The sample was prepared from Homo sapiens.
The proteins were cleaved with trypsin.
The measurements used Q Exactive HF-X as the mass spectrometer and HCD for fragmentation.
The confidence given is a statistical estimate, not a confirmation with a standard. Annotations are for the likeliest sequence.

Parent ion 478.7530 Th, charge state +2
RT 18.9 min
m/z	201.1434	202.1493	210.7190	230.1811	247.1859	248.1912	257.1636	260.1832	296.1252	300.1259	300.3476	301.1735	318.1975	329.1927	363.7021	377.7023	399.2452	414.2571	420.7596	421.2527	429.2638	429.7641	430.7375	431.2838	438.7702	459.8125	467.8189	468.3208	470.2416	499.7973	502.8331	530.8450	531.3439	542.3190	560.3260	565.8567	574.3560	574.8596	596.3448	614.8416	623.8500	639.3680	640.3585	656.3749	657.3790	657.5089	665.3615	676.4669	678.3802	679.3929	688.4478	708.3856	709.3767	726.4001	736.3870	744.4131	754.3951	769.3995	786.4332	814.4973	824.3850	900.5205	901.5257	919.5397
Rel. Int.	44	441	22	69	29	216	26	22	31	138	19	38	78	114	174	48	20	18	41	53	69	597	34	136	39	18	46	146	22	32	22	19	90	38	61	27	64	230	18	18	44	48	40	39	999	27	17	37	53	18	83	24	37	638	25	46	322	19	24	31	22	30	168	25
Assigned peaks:
- y2 +HR(+6), 318.20
- y3 +I, 431.28
- y4 +E, 560.33
- y5 +P, 657.38
- y5^2+, 329.19
- y6 +S(ph), 824.39
- b2 +K(+4)S(ph), 300.13
- y2-NH3, 301.17
- y3-NH3, 414.26
- y4-H2O, 542.32
- y5-H2O, 639.37
- y5-NH3, 640.36
- y6-H3PO4, 726.40
- y6-H3PO4^2+, 363.70
- b2-H3PO4, 202.15
- precursor-H3PO4^2+, 429.76
- precursor-NH3^2+, 470.24
Proposed peptide: K(+4)S(ph)PEIHR(+6)
Estimated probability: 99%
Close rivals: none close
Molecular formula: C31[13C]6H60[2H]4N13O14P
Intensity explained: 58%
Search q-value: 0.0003
Measured neutral mass: 955.491 Da